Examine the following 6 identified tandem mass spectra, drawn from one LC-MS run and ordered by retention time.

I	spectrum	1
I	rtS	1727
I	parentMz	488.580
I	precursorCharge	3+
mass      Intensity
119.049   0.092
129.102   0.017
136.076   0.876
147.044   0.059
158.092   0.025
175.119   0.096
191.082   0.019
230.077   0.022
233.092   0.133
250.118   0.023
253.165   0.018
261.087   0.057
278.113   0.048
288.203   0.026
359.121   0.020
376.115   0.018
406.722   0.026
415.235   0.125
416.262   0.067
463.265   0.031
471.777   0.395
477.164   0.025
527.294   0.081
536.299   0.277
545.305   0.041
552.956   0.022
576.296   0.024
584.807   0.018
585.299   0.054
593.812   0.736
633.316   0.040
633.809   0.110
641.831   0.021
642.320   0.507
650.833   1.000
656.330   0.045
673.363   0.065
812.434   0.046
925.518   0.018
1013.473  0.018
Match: YNDEIRQEQLR [0.99]
Molecular formula: C61H98N20O22
Residues the ladder does not order: none
Identified fragments: {"136.076": "imm Y", "158.092": "y1-NH3", "175.119": "y1", "230.077": "int ND", "250.118": "a2", "261.087": "b2-NH3", "278.113": "b2", "288.203": "y2", "359.121": "int NDE", "376.115": "b3-NH3", "406.722": "y6-NH3²⁺", "415.235": "y6²⁺", "416.262": "y3", "463.265": "y7-NH3²⁺", "471.777": "y7²⁺", "527.294": "y4-H2O", "536.299": "y8²⁺", "545.305": "y4", "584.807": "y9-H2O²⁺", "585.299": "y9-NH3²⁺", "593.812": "y9²⁺", "641.831": "y10-H2O²⁺", "642.320": "y10-NH3²⁺", "650.833": "y10²⁺", "656.330": "y5-NH3", "673.363": "y5", "812.434": "y6-NH3", "925.518": "y7-NH3"}

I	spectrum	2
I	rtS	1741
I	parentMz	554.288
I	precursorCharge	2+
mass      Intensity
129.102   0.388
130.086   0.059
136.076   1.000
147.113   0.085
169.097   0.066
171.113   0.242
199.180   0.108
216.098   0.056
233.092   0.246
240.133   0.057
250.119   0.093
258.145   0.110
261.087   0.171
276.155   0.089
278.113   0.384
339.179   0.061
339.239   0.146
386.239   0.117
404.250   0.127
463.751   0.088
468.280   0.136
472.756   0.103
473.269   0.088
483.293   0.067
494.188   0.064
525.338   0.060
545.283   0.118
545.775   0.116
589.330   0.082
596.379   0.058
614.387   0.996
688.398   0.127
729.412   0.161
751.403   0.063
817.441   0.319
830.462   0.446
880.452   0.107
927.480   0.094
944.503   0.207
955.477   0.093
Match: YNTDPLKEK [0.99]
Molecular formula: C49H78N12O17
Residues the ladder does not order: P5-L6
Identified fragments: {"129.102": "y1-H2O", "130.086": "y1-NH3", "136.076": "imm Y", "147.113": "y1", "216.098": "int NT", "250.119": "a2", "258.145": "y2-H2O", "261.087": "b2-NH3", "276.155": "y2", "278.113": "b2", "339.239": "int PLK", "386.239": "y3-H2O", "404.250": "y3", "463.751": "y8-H2O²⁺", "468.280": "int PLKE", "472.756": "y8²⁺", "494.188": "b4", "545.283": "p-H2O²⁺", "545.775": "p-NH3²⁺", "596.379": "y5-H2O", "614.387": "y5", "729.412": "y6", "830.462": "y7", "927.480": "y8-NH3", "944.503": "y8"}

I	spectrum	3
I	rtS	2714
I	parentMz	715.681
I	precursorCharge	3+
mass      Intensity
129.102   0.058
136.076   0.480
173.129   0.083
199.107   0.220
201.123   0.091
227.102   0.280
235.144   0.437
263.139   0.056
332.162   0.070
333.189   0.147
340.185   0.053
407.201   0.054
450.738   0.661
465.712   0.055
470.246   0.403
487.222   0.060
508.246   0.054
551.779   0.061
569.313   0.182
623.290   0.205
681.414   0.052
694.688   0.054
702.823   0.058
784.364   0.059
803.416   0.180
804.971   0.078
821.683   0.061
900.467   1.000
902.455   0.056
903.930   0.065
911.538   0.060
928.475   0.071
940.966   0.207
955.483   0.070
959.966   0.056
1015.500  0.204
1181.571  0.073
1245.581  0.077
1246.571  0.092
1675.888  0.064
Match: PELM(+15.99)AEKDSLDPSFVHASR [0.99]
Molecular formula: C92H145N25O32S
Residues the ladder does not order: P1-E2, A5-D8, S9-L10, S13-F14, A17-R19
Identified fragments: {"173.129": "int SL-CO", "199.107": "a2", "201.123": "int SL", "227.102": "b2", "332.162": "int LM(+15.99)A", "333.189": "y3", "340.185": "b3", "450.738": "y8²⁺", "465.712": "b8²⁺", "470.246": "y4", "487.222": "b4", "508.246": "y9²⁺", "569.313": "y5", "623.290": "b11²⁺", "803.416": "y7", "900.467": "y8", "959.966": "y17²⁺", "1015.500": "y9", "1181.571": "b11-CH4SO", "1245.581": "b11"}

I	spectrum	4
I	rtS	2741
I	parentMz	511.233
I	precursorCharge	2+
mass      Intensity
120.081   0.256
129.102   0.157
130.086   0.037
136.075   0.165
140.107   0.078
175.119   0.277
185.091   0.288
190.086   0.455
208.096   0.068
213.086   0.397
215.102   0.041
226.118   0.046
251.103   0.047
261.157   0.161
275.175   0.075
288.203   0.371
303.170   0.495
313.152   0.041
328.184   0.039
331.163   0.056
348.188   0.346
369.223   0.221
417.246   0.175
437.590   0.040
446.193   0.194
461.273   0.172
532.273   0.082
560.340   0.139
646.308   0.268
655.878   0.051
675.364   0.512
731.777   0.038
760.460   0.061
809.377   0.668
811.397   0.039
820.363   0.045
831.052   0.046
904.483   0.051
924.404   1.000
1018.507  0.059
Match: PDYNDEIR [0.99]
Molecular formula: C43H64N12O17
Residues the ladder does not order: none
Identified fragments: {"136.075": "imm Y", "175.119": "y1", "185.091": "a2", "213.086": "b2", "288.203": "y2", "417.246": "y3", "532.273": "y4", "646.308": "y5", "809.377": "y6", "924.404": "y7"}

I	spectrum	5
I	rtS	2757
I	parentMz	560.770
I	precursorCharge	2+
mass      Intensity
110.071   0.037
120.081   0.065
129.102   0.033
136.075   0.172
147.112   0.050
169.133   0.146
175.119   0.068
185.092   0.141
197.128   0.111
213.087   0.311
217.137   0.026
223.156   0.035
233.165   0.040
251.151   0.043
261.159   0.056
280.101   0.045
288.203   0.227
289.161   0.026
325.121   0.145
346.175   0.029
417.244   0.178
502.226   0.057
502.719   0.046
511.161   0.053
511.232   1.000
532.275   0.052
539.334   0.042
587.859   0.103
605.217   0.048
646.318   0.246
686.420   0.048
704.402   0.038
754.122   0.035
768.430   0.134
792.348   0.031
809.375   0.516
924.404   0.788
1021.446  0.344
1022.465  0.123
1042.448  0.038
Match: VPDYNDEIR [0.90]
Molecular formula: C48H73N13O18
Residues the ladder does not order: none
Identified fragments: {"136.075": "imm Y", "169.133": "a2", "175.119": "y1", "185.092": "int PD-CO", "197.128": "b2", "213.087": "int PD", "288.203": "y2", "417.244": "y3", "502.226": "y8-H2O²⁺", "502.719": "y8-NH3²⁺", "511.232": "y8²⁺", "532.275": "y4", "605.217": "int PDYND", "646.318": "y5", "792.348": "y6-NH3", "809.375": "y6", "924.404": "y7", "1021.446": "y8"}

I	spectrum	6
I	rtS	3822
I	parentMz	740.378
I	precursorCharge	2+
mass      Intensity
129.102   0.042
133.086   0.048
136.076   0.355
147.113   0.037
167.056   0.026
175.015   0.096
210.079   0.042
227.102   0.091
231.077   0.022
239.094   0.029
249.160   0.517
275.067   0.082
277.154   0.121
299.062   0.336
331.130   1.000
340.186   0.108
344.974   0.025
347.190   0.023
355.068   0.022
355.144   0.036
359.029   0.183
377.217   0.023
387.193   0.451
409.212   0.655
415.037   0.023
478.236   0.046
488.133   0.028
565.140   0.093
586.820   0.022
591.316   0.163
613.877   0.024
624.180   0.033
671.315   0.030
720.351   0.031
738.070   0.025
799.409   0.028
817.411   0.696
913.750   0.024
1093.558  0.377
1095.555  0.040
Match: EEKYLPELMAEK [0.90]
Molecular formula: C66H106N14O22S
Residues the ladder does not order: E1-K3, Y4-L5, A10-E11
Identified fragments: {"129.102": "y1-H2O", "136.076": "imm Y", "147.113": "y1", "227.102": "int PE", "249.160": "int YL-CO", "277.154": "int YL", "340.186": "int LPE", "347.190": "y3", "387.193": "b3", "409.212": "y7²⁺", "478.236": "y4", "591.316": "y5", "720.351": "y6", "799.409": "y7-H2O", "817.411": "y7", "1093.558": "y9"}

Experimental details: The sample originates from Homo sapiens. These are HCD spectra.